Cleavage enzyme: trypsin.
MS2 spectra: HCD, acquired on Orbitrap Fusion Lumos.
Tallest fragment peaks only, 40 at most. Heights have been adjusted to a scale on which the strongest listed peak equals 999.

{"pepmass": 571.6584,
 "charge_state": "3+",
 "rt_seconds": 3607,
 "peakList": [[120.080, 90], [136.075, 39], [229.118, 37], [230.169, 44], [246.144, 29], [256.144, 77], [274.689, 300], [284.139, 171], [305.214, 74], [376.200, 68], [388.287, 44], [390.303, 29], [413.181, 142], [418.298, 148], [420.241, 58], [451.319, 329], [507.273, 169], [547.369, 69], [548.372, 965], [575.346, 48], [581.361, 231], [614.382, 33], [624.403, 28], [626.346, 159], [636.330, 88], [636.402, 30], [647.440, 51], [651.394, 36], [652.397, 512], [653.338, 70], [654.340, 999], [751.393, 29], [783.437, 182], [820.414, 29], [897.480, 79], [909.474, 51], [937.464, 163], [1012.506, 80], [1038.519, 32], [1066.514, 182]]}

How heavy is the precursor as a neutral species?
By the relation M = (m/z − 1.00728) × 3, M is 1711.953 Da.

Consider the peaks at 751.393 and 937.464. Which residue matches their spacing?
The match is tryptophan (W): gap 186.071, residue mass 186.079.

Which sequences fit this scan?
(tmtpro)-DSFPWEVPK(tmtpro)
P(correct): 90%

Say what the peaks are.
F immonium	120.080
int(EV)	229.118
int(PW-CO)	256.144
y(2)(2+)	274.689
int(PW)	284.139
whole tag	305.214
int(PWE)	413.181
b(1)	420.241
y(1)	451.319
b(2)	507.273
y(2)	548.372
a(3)	626.346
b(3)-H2O	636.330
y(3)	647.440
b(3)	654.340
b(4)	751.393
a(5)	909.474
b(5)	937.464
a(6)	1038.519
b(6)	1066.514

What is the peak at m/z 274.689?
At m/z 274.689: y(2)(2+), corresponding to the last 2 residues (PK), charge 2+.